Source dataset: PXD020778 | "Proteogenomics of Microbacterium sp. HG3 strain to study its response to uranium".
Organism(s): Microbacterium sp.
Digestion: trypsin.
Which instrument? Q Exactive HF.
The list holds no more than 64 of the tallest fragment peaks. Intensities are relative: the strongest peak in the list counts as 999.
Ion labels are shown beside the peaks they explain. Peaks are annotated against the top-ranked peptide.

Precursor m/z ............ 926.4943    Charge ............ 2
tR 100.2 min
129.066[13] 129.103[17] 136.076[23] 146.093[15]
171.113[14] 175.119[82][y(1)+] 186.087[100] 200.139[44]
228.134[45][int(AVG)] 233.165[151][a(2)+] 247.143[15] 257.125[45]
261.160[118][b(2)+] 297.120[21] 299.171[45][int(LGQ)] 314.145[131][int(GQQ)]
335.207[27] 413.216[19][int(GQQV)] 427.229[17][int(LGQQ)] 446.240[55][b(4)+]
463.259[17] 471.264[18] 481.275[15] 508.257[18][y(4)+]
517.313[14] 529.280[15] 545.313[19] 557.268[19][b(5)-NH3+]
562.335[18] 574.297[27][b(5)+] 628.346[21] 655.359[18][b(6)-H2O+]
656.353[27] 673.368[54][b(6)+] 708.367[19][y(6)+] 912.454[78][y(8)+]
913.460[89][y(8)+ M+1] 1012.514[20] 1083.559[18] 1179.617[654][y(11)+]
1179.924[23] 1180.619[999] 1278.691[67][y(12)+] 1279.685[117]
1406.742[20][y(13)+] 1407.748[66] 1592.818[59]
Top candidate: FLGQQVPAVGFSLGFER - 98%
Modified residues: none | Molecular formula: C87H130N22O23 | Calculated mass: 1850.9679 Da | Error: +3.3 ppm | Matched intensity: 49% | Backbone bonds with an ion: 8 of 16 | Neutral mass: 1850.974 Da | Residues whose order the peaks leave open: F1-L2, G3-Q4, P7-V9, G10-F11, S12-L13, G14-E16